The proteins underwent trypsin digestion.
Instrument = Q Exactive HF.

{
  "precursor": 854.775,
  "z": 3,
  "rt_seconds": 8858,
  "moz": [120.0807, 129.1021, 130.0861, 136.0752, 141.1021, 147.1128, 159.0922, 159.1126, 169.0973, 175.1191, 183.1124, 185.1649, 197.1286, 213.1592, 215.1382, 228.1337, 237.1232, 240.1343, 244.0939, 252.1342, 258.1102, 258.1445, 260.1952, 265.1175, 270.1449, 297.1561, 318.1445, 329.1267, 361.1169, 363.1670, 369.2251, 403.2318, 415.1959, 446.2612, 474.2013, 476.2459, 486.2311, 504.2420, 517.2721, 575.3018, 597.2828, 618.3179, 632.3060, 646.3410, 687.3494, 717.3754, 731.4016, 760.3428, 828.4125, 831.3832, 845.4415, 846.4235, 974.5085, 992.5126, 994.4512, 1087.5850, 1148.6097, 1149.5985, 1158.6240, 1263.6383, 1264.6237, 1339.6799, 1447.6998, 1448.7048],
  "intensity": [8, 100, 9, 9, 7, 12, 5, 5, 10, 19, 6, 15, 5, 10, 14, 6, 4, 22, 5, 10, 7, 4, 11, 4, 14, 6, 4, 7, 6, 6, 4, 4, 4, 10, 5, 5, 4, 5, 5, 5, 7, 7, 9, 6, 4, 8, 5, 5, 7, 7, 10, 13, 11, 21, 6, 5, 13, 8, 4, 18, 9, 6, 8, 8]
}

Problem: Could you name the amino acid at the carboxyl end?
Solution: Lysine (K)

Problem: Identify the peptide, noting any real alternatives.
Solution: LEKPATYAQIC[+57.0215]EAIKEAAEGELK
Confidence: near certain

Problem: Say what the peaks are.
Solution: 147.1128 is y1 | 260.1952 is y2 | 446.2612 is y4 | 575.3018 is y5 | 646.3410 is y6 | 717.3754 is y7 | 846.4235 is y8 | 974.5085 is y9 | 1087.5850 is y10 | 1158.6240 is y11 | 1447.6998 is y13 | 129.1021 is y1-18 | 130.0861 is y1-17 | 828.4125 is y8-18 | 415.1959 is y8-17^2 | 215.1382 is a2 | 252.1342 is int PAT-18 | 270.1449 is int PAT | 361.1169 is int C[+57.0215]EA | 363.1670 is int YAQ | 474.2013 is int IC[+57.0215]EA | 476.2459 is int YAQI | 504.2420 is int PATYA | 632.3060 is int PATYAQ | 136.0752 is Imm-Y | 1448.7048 is y13 M+1
Probably mixed in: AGMSVDGVFNLTNIDR, 2+, precursor 854.92. Ions: 175.1191 is y1 | 403.2318 is y3 | 517.2721 is y4 | 618.3179 is y5 | 731.4016 is y6 | 845.4415 is y7 | 992.5126 is y8 | 1148.6097 is y10